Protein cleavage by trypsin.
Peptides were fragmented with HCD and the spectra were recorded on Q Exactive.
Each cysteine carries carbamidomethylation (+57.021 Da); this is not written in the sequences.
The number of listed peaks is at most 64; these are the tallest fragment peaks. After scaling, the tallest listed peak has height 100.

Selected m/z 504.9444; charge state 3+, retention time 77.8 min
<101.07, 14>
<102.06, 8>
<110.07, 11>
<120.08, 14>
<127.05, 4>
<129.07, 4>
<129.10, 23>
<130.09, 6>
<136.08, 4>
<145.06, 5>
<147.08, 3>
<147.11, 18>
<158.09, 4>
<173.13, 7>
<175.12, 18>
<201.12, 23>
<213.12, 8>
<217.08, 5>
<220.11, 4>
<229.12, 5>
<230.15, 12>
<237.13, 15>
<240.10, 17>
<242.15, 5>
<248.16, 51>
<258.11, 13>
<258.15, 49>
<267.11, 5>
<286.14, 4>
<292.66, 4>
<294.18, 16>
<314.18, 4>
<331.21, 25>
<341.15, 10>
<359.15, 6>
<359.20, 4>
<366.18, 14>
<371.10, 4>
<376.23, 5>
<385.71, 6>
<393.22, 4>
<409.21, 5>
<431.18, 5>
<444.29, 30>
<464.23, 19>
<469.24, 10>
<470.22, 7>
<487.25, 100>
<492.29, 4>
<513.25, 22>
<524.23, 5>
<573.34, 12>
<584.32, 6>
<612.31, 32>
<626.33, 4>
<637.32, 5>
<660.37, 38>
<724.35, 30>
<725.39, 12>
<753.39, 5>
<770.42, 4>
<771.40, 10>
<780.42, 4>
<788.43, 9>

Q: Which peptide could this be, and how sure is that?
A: {"VHEFVLQSELGVR": "almost certain, 99%"}

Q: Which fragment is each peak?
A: 101.07 imm. Q, 102.06 imm. E, 110.07 imm. H, 120.08 imm. F, 158.09 y_1-NH3, 175.12 y_1, 237.13 b_2, 314.18 y_3-NH3, 331.21 y_3, 366.18 b_3, 385.71 y_7-H2O++, 444.29 y_4, 513.25 b_4, 573.34 y_5, 584.32 a_5, 612.31 b_5, 660.37 y_6, 725.39 b_6, 770.42 y_7-H2O, 771.40 y_7-NH3, 788.43 y_7

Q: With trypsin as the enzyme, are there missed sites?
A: None.

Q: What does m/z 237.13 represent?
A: m/z 237.13 represents b_2, namely the first 2 residues (VH), charge 1+.